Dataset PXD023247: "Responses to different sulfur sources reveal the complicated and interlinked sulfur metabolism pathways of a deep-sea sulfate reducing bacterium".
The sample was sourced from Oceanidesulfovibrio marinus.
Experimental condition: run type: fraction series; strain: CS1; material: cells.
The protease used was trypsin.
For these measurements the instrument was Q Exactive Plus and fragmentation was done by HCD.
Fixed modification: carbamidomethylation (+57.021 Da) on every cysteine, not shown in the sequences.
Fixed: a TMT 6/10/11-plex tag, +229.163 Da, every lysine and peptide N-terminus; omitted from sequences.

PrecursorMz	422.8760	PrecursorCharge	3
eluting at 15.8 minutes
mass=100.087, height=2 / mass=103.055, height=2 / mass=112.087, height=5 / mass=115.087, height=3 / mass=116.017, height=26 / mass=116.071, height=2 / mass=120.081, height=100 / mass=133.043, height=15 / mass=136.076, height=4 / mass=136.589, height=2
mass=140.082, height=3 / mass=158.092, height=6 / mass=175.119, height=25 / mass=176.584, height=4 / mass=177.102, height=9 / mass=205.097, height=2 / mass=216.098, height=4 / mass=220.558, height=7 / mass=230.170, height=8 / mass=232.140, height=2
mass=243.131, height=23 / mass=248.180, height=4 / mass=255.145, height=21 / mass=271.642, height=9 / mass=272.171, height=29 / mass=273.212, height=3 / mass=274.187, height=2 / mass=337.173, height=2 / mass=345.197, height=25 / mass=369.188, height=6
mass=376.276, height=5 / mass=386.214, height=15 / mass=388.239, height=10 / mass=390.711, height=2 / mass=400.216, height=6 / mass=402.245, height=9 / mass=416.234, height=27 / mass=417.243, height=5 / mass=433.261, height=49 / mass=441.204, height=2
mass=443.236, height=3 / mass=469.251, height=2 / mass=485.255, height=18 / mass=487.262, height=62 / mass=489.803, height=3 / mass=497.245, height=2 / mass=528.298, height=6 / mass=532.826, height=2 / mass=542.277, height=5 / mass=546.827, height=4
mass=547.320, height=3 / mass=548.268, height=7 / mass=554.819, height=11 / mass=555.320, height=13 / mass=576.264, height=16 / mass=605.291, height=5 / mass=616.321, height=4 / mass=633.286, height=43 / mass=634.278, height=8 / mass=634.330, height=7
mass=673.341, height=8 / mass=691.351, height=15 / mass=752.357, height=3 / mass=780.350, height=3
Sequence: DACGFTNPR (0.99)
Elemental formula: C50[13C]4H84N15[15N]O17S
Theoretical neutral mass: 1265.6026 Da
Explained intensity: 66%
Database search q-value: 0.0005
Taxon: Oceanidesulfovibrio marinus
Residues whose order the peaks leave open: none
Annotation: 112.09 [immonium R-NH3] | 120.08 [immonium F] | 133.04 [immonium C(cam)] | 136.59 [y2^2] | 158.09 [y1-NH3] | 175.12 [y1] | 177.10 [int(GF-CO)] | 205.10 [int(GF)] | 216.10 [int(TN)] | 230.17 [cleaved tag] | 255.15 [y2-NH3] | 272.17 [y2] | 337.17 [y6-H2O^2] | 345.20 [b1] | 369.19 [y3-NH3] | 386.21 [y3] | 388.24 [a2] | 416.23 [b2] | 469.25 [y4-H2O] | 487.26 [y4] | 548.27 [a3] | 576.26 [b3] | 605.29 [a4] | 616.32 [y5-H2O] | 633.29 [b4] | 634.33 [y5] | 673.34 [y6-H2O] | 691.35 [y6] | 752.36 [a5] | 780.35 [b5]